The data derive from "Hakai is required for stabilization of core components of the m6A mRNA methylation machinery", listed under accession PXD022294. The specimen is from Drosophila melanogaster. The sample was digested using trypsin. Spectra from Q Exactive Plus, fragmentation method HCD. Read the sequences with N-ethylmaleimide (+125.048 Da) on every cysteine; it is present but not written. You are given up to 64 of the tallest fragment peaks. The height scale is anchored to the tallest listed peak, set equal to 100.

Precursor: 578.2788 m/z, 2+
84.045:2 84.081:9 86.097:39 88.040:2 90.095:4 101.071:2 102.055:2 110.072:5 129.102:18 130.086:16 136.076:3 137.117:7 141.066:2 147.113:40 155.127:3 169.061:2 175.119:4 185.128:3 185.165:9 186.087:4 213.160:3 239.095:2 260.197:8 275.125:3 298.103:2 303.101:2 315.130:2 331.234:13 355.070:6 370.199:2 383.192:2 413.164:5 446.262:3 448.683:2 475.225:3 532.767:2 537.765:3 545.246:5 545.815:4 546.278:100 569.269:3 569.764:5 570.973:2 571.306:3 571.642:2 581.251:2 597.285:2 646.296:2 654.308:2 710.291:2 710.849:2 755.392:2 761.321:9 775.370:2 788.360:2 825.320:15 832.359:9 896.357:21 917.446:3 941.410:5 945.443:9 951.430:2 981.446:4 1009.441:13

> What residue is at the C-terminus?
Residue: lysine (K).

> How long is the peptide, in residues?
9 residues.

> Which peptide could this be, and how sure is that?
RM[+15.9949]NYEDAIK (0.99)

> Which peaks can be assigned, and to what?
| m/z | ion |
|---|---|
| 84.05 | E-H2O immonium |
| 84.08 | K-NH3 immonium |
| 86.10 | L/I immonium |
| 88.04 | D immonium |
| 102.06 | E immonium |
| 129.10 | y1-H2O+ |
| 130.09 | y1-NH3+ |
| 136.08 | Y immonium |
| 147.11 | y1+ |
| 185.13 | internal-AI |
| 260.20 | y2+ |
| 331.23 | y3+ |
| 413.16 | b6++ |
| 446.26 | y4+ |
| 448.68 | b7++ |
| 546.28 | precursor-CH4SO++ |
| 569.27 | precursor-H2O++ |
| 569.76 | precursor-NH3++ |
| 581.25 | b4+ |
| 646.30 | b5-CH4SO+ |
| 710.29 | b5+ |
| 761.32 | b6-CH4SO+ |
| 825.32 | b6+ |
| 832.36 | b7-CH4SO+ |
| 896.36 | b7+ |
| 945.44 | b8-CH4SO+ |
| 981.45 | a8+ |
| 1009.44 | b8+ |

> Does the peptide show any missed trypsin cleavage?
1, namely after R1.